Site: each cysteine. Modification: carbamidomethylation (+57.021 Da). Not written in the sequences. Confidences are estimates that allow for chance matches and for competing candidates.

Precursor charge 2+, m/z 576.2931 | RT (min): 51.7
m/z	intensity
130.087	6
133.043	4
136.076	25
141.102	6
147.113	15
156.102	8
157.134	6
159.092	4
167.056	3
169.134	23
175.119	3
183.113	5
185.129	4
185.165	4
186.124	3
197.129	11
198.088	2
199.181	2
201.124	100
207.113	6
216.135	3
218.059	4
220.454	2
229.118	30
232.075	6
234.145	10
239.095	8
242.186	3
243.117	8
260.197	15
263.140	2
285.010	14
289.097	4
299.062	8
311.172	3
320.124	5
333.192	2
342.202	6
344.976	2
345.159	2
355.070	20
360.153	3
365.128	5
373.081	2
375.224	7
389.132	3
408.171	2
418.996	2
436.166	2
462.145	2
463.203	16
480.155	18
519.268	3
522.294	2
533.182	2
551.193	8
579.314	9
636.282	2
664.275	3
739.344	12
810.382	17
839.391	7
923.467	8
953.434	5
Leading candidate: DIIACGFDIK, 99%
Chemical formula: C51H82N12O16S
Calculated mass: 1150.5692 Da
Explained intensity: 54%
Bond coverage: 8 of 9
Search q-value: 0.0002
Measured neutral mass: 1150.572 Da
Explained peaks: 201.124 [a2], 229.118 [b2], 480.155 [int(CGFD)], 810.382 [y7], 260.197 [y2], 147.113 [y1], 739.344 [y6], 579.314 [y5], 923.467 [y8], 375.224 [y3], 232.075 [int(AC)], 130.087 [y1-NH3], 157.134 [int(IA-CO)], 342.202 [b3], 320.124 [int(GFD)], 365.128 [int(CGF)], 133.043 [C(cam) immonium], 185.129 [int(IA)], 289.097 [int(ACG)], 218.059 [int(CG)], 242.186 [y2-H2O], 345.159 [int(IAC)], 436.166 [int(ACGF)], 522.294 [y4]

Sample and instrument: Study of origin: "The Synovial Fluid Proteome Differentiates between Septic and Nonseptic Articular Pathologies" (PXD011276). The specimen is from Equus caballus. Sample details: material: synovial fluid; health: healthy; collection: post mortem, abattoir; extract: ProteoMiner low-abundance protein enrichment, on-bead tryptic digest. Digest: trypsin. Instrument of acquisition: Q Exactive.